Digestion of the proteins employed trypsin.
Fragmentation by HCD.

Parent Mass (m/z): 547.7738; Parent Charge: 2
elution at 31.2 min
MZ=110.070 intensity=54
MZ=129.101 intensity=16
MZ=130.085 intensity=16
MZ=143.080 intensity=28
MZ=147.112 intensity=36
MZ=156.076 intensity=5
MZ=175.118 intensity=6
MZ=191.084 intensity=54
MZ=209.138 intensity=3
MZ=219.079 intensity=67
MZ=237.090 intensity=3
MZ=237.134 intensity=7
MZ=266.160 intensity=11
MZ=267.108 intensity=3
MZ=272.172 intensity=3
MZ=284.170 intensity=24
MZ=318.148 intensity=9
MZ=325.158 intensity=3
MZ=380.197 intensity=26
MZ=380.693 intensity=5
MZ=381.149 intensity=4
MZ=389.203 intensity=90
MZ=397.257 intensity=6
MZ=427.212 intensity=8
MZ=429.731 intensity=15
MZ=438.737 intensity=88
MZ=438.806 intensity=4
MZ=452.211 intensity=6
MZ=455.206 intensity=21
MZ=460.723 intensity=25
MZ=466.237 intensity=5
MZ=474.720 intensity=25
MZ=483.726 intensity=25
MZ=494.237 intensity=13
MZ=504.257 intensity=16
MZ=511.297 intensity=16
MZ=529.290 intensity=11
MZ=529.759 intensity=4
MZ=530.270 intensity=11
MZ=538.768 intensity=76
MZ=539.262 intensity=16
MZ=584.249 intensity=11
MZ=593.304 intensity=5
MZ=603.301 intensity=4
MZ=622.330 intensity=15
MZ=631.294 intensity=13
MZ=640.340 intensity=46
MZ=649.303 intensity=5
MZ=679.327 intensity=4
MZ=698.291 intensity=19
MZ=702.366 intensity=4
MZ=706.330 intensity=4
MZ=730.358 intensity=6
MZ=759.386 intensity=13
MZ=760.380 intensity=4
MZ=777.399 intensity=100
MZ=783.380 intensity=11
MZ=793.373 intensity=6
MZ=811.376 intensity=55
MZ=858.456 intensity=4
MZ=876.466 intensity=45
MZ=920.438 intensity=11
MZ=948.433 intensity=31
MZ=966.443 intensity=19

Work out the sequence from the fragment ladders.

Since the precursor at m/z 547.7738 has charge 2+, its neutral mass is 1093.533 Da.

y ions: C-terminus first, starting mass water plus a proton (19.018):
y1 147.112: +128.094 = K
y2 284.170: +137.058 = H
y3 397.257: +113.087 = L/I
y4 511.297: +114.040 = N
y5 640.340: +129.043 = E
y6 777.399: +137.059 = H
y7 876.466: +99.067 = V
The last y ion falls 218.07 short of MH+, which corresponds to a gap consistent with A + M(+15.99), or M + S

The b series is read from the N-terminus and starts from a proton (1.007):
b2 219.079: +218.072 = a gap consistent with A + M(+15.99), or M + S
b3 318.148: +99.069 = V
b4 455.206: +137.058 = H
b5 584.249: +129.043 = E
b6 698.291: +114.042 = N
b7 811.376: +113.085 = L/I
b8 948.433: +137.057 = H
Remainder from the last b ion to MH+ minus water: 128.10 = K

These singly charged ions give only part of the sequence: <gap 218.072>VHENLHK. L is written for L/I.

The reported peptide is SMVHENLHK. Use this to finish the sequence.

- SM: calculated 218.073, observed 218.072
Its calculated mass is 1093.534 Da, and the precursor gives 1093.533.

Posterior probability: 99%
Interpreted peaks:
y1 147.11
y2 284.17
y3 397.26
y4 511.30
y5 640.34
y6 777.40
y6 2+ 389.20
y7 876.47
y7 2+ 438.74
y8 2+ 504.26
b2 219.08
b3 318.15
b4 455.21
b5 584.25
b6 698.29
b7 811.38
b8 948.43
b8 2+ 474.72
y1-H2O 129.10
y1-NH3 130.09
y2-H2O 266.16
y5-H2O 622.33
y6-H2O 759.39
y6-H2O 2+ 380.20
y6-NH3 2+ 380.69
y7-H2O 858.46
y7-H2O 2+ 429.73
a2 191.08
a4 427.21
a7 783.38
a8 920.44
precursor-H2O 2+ 538.77
precursor-NH3 2+ 539.26
VH-CO internal 209.14
VH internal 237.13
HE internal 267.11
HEN internal 381.15
HENL internal 494.24
immonium H 110.07